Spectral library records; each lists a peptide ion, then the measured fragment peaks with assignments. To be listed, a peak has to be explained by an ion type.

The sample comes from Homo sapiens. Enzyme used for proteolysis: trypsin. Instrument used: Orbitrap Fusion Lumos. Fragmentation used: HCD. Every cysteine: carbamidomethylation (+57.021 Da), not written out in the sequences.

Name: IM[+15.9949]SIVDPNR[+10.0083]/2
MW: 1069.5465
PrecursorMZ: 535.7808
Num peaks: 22
173.1276 5 int. SI-CO
185.1272 11 y1+
197.1282 10 b2-CH4SO+
201.1227 5 int. SI
213.0865 4 int. DP
235.0739 3 int. M[+15.9949]S
261.1266 19 b2+
330.1482 10 b3-H2O+
348.1593 18 b3+
396.2234 84 y3+
443.2328 6 b4-H2O+
447.2367 4 y8-CH4SO++
479.2396 4 y8++
503.7823 7 parent-CH4SO++
511.2506 14 y4+
526.7706 5 parent-H2O++
610.3194 31 y5+
723.4044 17 y6+
793.4045 3 y7-NH3+
810.4362 100 y7+
893.4780 8 y8-CH4SO+
957.4702 10 y8+
How sure: firm, 99%